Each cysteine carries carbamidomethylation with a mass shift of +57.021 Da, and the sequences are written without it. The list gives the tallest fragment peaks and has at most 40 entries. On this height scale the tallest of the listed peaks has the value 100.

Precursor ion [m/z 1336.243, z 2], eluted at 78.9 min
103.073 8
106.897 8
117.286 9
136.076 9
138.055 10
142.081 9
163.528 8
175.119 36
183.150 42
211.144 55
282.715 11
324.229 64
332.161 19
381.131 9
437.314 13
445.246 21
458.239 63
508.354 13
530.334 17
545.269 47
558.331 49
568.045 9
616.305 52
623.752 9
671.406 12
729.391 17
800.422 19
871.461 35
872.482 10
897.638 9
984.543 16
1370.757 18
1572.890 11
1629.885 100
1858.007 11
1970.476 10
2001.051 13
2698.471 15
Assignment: AYPLLLGSNIGTTTTALLAALASPADR, probability 0.99
PTMs: none
Intensity explained: 82%
Bond coverage: 15 of 26
From protein: Sodium-dependent phosphate transport protein 2C (SLC34A3, Q8N130)
Protein positions: 413-439
Neutral mass: 2670.471 Da
Order taken from the database: A1-P3, G7-I10, T14-L17, P24-D26
Peaks accounted for: y17 = 1629.885; int. PLL = 324.229; y4 = 458.239; int. PL = 211.144; y6 = 616.305; b5 = 558.331; y5 = 545.269; int. PL-CO = 183.150; y1 = 175.119; y9 = 871.461; b4 = 445.246; b3 = 332.161; y8 = 800.422; y14 = 1370.757; a5 = 530.334; y7 = 729.391; y10 = 984.543; int. PLLL = 437.314; y21 = 2001.051; b6 = 671.406; y16 = 1572.890; Imm-Y = 136.076

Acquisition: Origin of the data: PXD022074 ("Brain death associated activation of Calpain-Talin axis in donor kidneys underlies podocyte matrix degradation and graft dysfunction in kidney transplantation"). Source organism: Homo sapiens. Conditions of this sample: run type: fraction series; material: kidney cortex biopsy, pooled; fraction: gel slice 09. The digest was prepared with trypsin. Acquisition was done on Q Exactive HF.